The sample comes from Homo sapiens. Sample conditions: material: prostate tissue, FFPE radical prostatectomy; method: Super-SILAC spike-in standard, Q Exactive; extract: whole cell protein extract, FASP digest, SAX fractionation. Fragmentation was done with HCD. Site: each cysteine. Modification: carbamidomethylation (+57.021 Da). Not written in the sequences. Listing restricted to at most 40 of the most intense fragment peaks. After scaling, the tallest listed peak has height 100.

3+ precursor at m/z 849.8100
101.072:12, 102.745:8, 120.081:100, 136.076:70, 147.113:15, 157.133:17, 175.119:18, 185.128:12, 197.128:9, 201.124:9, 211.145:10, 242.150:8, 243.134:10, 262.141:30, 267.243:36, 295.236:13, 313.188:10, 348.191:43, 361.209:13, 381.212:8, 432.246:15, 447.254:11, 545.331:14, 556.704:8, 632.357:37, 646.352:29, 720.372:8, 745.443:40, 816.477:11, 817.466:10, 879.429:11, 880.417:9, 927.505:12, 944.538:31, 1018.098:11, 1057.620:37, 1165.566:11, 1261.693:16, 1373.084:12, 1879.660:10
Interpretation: ALYVQAPTVTIEGFLQALSLAVDK
Conf.: high, 99%
Modifications: none; Formula: C118H191N27O35; Calculated mass: 2546.3996 Da; Explained intensity: 76%; Taxon: Homo sapiens; Neutral mass: 2546.408 Da
Annotated peaks: 101.072 imm(Q); 120.081 imm(F); 136.076 imm(Y); 147.113 y1; 157.133 a2; 185.128 b2; 201.124 int(TV); 242.150 int(LQ); 243.134 int(IE); 262.141 y2; 313.188 int(LQA); 348.191 b3; 361.209 y3; 432.246 y4; 447.254 b4; 545.331 y5; 632.357 y6; 646.352 b6; 745.443 y7; 816.477 y8; 927.505 y9-NH3; 944.538 y9; 1057.620 y10; 1261.693 y12